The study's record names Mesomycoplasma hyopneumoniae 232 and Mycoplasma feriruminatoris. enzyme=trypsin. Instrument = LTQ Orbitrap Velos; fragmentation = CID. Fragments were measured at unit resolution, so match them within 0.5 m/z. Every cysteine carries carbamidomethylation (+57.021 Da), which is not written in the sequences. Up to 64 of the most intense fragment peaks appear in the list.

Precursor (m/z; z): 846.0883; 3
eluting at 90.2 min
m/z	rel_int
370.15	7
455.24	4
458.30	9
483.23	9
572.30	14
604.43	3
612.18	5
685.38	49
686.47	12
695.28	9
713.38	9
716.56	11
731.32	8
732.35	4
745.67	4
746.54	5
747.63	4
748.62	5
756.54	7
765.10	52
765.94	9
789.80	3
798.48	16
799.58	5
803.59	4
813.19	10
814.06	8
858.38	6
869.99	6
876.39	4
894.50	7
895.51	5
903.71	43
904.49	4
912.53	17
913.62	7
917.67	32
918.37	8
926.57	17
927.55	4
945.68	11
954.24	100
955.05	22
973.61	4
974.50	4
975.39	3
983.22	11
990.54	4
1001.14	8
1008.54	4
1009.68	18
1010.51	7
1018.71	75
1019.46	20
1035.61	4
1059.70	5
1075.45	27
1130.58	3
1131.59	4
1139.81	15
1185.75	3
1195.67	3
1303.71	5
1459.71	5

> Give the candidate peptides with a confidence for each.
EEELETYNPKDEFNILNPLTK
Match probability: 99%

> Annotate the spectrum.
954.24 y16++ | 1018.71 y17++ | 765.10 y13++ | 685.38 y6+ | 903.71 y15++ | 917.67 b15-H2O++ | 1075.45 y18++ | 1009.68 y17-H2O++ | 912.53 y8+ | 926.57 b15++ | 798.48 y7+ | 1139.81 y19++ | 572.30 y5+ | 686.47 y6+ isotope | 983.22 b16++ | 716.56 y12++ | 813.19 b13++ or y14-H2O++ | 458.30 y4+ | 713.38 b6-H2O+ | 483.23 b4-H2O+ | 731.32 b6+ | 913.62 y8+ isotope | 370.15 b3-H2O+ | 869.99 b14++ | 799.58 y7+ isotope | 1059.70 y9+ | 612.18 b5-H2O+ | 1303.71 y11+ | 876.39 b7-H2O+ | 732.35 b6+ isotope | 1130.58 y19-H2O++

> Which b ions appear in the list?
b6, b14, b15 and b16.

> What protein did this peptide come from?
Uncharacterized protein (mhp493, Q600G2, Mesomycoplasma hyopneumoniae), residues 1279 to 1299.

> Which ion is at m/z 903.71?
m/z 903.71 is identified as y15++, representing the last 15 residues (YNPKDEFNILNPLTK), charge 2+.